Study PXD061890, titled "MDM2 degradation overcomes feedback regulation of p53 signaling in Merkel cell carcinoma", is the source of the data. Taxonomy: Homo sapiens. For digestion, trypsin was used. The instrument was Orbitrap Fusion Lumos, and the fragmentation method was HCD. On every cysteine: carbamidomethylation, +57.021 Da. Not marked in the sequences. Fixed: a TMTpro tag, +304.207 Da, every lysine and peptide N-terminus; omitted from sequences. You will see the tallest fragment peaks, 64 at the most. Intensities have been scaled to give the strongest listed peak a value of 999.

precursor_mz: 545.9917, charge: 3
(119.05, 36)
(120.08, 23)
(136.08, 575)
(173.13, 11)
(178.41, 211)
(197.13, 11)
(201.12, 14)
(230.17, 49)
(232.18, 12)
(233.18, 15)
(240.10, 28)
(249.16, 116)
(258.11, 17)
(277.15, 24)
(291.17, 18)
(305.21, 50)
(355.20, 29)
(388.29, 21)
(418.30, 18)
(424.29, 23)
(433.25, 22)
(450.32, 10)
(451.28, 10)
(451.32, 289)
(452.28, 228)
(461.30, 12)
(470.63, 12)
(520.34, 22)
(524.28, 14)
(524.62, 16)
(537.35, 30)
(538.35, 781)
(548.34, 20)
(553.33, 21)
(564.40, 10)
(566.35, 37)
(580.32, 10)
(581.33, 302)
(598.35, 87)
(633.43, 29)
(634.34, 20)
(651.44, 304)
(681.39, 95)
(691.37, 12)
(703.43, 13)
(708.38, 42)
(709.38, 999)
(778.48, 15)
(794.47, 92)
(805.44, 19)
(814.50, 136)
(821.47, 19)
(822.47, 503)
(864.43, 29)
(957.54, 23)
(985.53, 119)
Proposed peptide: FEQIYLSK, probability 99%
Mods: only the fixed ones | Matched intensity: 85% | Bond coverage: 7 of 7 | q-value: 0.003 | Neutral mass: 1634.953 Da | Order not fixed by the main ion series: none
Labelled peaks: {"b3": 709.38, "y2": 538.35, "imm(Y)": 136.08, "b4": 822.47, "y3": 651.44, "b2": 581.33, "y1": 451.32, "b1": 452.28, "y4": 814.50, "b5": 985.53, "internal IY-CO": 249.16, "a3": 681.39, "a4": 794.47, "tag ion": 305.21, "y3-H2O": 633.43, "internal EQ-H2O": 240.10, "internal IY": 277.15, "a5": 957.54, "a1": 424.29, "imm(F)": 120.08, "y2-H2O": 520.34, "a2": 553.33, "b4-NH3": 805.44, "internal EQ": 258.11, "internal LS": 201.12, "b3-H2O": 691.37, "internal LS-CO": 173.13}